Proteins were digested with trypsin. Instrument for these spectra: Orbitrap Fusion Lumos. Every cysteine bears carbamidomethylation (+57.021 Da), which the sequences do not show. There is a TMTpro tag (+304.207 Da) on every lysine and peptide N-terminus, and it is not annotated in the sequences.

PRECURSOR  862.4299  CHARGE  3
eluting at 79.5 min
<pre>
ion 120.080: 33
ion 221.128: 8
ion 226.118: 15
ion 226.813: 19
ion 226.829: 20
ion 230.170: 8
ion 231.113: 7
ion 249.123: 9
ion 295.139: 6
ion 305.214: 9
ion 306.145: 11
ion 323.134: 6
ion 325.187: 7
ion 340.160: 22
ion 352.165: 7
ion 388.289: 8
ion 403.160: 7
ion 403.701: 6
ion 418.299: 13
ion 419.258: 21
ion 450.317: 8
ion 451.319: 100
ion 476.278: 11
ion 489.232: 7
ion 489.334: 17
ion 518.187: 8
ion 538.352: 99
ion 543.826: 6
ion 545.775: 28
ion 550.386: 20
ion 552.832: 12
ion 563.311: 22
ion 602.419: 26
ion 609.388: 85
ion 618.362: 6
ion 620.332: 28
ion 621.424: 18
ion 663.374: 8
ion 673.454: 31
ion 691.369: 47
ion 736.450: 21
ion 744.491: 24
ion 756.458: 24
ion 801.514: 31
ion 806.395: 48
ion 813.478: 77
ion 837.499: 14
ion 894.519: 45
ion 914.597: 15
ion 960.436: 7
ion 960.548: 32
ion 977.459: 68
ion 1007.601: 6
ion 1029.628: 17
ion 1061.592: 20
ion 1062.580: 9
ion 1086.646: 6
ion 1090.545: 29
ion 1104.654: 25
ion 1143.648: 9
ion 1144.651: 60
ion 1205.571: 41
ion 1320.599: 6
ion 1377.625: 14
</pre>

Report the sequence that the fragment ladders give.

Since the precursor at m/z 862.4299 has charge 3+, its neutral mass is 2584.268 Da.

y ions read from the C-terminal end; the starting point is water plus a proton (19.018):
y1 451.319: +432.301 = K(+304.21)
y2 538.352: +87.033 = S
y3 609.388: +71.036 = A
y4 756.458: +147.070 = F
y5 813.478: +57.020 = G
y6 960.548: +147.070 = F
y7 1061.592: +101.044 = T
From: last y ion; to: whole peptide (MH+); difference: 1523.68 = a gap of unknown composition

Beginning at a proton (1.007), read the b ions from the N-terminus:
b1 419.258: +418.251 = N with the terminal +304.21
b2 476.278: +57.020 = G
b3 563.311: +87.033 = S
b4 620.332: +57.021 = G
b5 691.369: +71.037 = A
b6 806.395: +115.026 = D
b8 977.459: +171.064 = a gap (could be G + N, in either order)
b9 1090.545: +113.086 = L/I
b10 1205.571: +115.026 = D
b11 1320.599: +115.028 = a gap consistent with D
b12 1377.625: +57.026 = G

Across the two ladders, b 1377.625 to the complement of y 1061.592: 147.07 = F

Result: NGSGAD<gap 171.064>LD<gap 115.028>GFTFGFASK, incomplete where a mass is shown. Mass does not tell L from I, so L stands for either.

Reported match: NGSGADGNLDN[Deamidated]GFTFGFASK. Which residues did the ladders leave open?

171.064: GN, 171.064 by calculation
115.028: N[Deamidated], 115.027 by calculation
Its calculated mass is 2584.269 Da, and the precursor gives 2584.268.

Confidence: 98%
What each peak is: y1 451.319 | y2 538.352 | y3 609.388 | y4 756.458 | y5 813.478 | y6 960.548 | y7 1061.592 | b1 419.258 | b2 476.278 | b3 563.311 | b4 620.332 | b5 691.369 | b6 806.395 | b8 977.459 | b9 1090.545 | b10 1205.571 | b11 1320.599 | b12 1377.625 | b8-NH3 960.436 | a5 663.374 | int(FT-CO) 221.128 | int(FT-H2O) 231.113 | int(FT) 249.123 | int(GFT) 306.145 | int(FGF) 352.165 | immonium F 120.080 | intact tag 305.214